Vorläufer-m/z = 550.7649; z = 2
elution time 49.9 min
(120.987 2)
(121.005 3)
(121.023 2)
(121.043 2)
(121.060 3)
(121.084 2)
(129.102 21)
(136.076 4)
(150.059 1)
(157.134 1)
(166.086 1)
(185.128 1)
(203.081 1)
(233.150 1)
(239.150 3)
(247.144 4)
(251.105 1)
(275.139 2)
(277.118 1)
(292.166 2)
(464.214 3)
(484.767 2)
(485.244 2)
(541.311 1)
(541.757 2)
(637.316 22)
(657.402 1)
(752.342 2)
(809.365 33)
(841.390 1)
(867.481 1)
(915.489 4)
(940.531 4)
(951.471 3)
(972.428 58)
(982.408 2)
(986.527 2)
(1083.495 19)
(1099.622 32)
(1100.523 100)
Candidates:
1. KYGDMRVTM, 99%
Modifications: none
Molecular formula: C46H77N13O14S2
Theoretical neutral mass: 1099.5154 Da
Precursor error: -0.2 ppm
Share of listed intensity explained: 66%
Bonds covered: 6 of 8
Order taken from the database: M5-V7
Assigned peaks:
- 136.076: Y immonium
- 150.059: y1
- 251.105: y2
- 275.139: b2-NH3
- 292.166: b2
- 464.214: b4
- 541.757: parent-H2O²⁺
- 637.316: y5
- 752.342: y6
- 809.365: y7
- 951.471: b8
- 972.428: y8
- 1100.523: parent

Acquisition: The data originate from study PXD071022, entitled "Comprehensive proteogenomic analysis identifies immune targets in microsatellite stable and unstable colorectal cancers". Sample origin: Homo sapiens. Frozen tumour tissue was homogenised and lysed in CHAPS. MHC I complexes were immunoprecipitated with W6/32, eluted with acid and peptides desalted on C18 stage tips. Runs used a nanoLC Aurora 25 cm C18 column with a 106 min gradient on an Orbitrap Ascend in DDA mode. Recorded for this sample: material: primary tumor tissue (large intestine); clinical group: colorectal adenocarcinoma; extract: HLA class I peptides (W6/32 immunoprecipitation). Digestion enzyme: none used. Instrument used: Orbitrap Ascend.